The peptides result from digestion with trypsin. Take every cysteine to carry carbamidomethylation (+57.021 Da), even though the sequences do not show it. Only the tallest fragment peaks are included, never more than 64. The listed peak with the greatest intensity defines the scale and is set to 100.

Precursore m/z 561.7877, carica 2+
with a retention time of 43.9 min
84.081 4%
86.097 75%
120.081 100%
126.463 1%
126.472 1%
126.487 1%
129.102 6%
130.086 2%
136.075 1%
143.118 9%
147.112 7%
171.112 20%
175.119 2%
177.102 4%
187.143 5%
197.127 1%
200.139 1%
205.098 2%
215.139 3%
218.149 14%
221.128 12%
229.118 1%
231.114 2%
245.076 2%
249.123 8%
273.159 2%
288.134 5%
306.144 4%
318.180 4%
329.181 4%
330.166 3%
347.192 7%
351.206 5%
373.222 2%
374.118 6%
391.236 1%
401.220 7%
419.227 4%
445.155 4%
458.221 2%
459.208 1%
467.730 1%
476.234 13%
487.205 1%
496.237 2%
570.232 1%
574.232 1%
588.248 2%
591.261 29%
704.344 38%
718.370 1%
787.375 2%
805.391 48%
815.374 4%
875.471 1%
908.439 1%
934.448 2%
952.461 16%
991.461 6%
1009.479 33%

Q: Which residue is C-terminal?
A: Lysine, i.e. K.

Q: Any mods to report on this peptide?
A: The answer is no.

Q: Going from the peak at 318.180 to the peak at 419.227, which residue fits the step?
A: Here the gap is 101.047, a match for threonine (T) with its residue mass of 101.048.

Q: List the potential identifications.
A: LGFTIDEEAK
Assignment confidence: 99%
Not ruled out: n/a

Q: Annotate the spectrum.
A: [(147.112, "y1 +K"), (218.149, "y2 +A"), (347.192, "y3 +E"), (476.234, "y4 +E"), (591.261, "y5 +D"), (704.344, "y6 +I"), (805.391, "y7 +T"), (952.461, "y8 +F"), (1009.479, "y9 +G"), (171.112, "b2 +LG"), (318.180, "b3 +F"), (419.227, "b4 +T"), (129.102, "y1-H2O"), (130.086, "y1-NH3"), (200.139, "y2-H2O"), (329.181, "y3-H2O"), (330.166, "y3-NH3"), (458.221, "y4-H2O"), (459.208, "y4-NH3"), (574.232, "y5-NH3"), (787.375, "y7-H2O"), (934.448, "y8-H2O"), (467.730, "y8-H2O++"), (496.237, "y9-H2O++"), (401.220, "b4-H2O"), (143.118, "a2"), (391.236, "a4"), (177.102, "int GF-CO"), (187.143, "int TI-CO"), (197.127, "int TI-H2O"), (205.098, "int GF"), (215.139, "int TI"), (221.128, "int FT-CO"), (229.118, "int ID"), (231.114, "int FT-H2O"), (245.076, "int DE"), (249.123, "int FT"), (288.134, "int GFT-H2O"), (306.144, "int GFT"), (374.118, "int DEE"), (445.155, "int DEEA"), (487.205, "int IDEE"), (84.081, "imm. K-NH3"), (86.097, "imm. L/I"), (120.081, "imm. F")]

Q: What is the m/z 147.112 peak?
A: The signal at m/z 147.112 is annotated y1: the last residue (K), charge 1+.

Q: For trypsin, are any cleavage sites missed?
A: No site was missed.